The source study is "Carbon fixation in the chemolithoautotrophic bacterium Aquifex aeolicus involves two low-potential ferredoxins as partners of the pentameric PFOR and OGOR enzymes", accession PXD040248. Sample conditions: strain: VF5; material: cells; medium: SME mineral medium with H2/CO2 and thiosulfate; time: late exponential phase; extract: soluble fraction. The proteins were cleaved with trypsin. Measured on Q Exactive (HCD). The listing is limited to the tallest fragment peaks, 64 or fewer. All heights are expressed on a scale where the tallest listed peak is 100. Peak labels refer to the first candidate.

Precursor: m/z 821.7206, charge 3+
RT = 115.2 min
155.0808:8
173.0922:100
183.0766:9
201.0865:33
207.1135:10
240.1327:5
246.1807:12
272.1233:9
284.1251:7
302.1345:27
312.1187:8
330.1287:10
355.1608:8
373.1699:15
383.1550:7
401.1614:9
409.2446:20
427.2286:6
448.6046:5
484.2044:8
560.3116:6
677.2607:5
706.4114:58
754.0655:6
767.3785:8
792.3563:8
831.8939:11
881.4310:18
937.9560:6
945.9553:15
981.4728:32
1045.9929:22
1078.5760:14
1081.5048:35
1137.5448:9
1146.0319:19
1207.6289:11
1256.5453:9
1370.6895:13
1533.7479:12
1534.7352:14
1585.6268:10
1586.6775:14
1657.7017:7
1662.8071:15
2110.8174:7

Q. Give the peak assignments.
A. b2-H2O (155.08), b2 (173.09), internal-AE-H2O (183.08), internal-AE (201.09), y2 (246.18), internal-AEA (272.12), b3-H2O (284.13), b3 (302.13), internal-EAE-H2O (312.12), internal-EAE (330.13), b4-H2O (355.16), b4 (373.17), y3 (409.24), b5-H2O (484.20), internal-PSIYV (560.31), y6 (706.41), y12^2 (767.38), y13^2 (831.89), y14^2 (881.43), y15^2 (945.96), y16^2 (981.47), y17^2 (1045.99), y9 (1078.58), y18^2 (1081.50), y19^2 (1146.03), y10 (1207.63), b11 (1256.55), y11 (1370.69), y12 (1533.75), y13 (1662.81)

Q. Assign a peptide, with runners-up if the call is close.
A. TAEAEAEVEYYEKEDPSIYVK
Estimated confidence: confident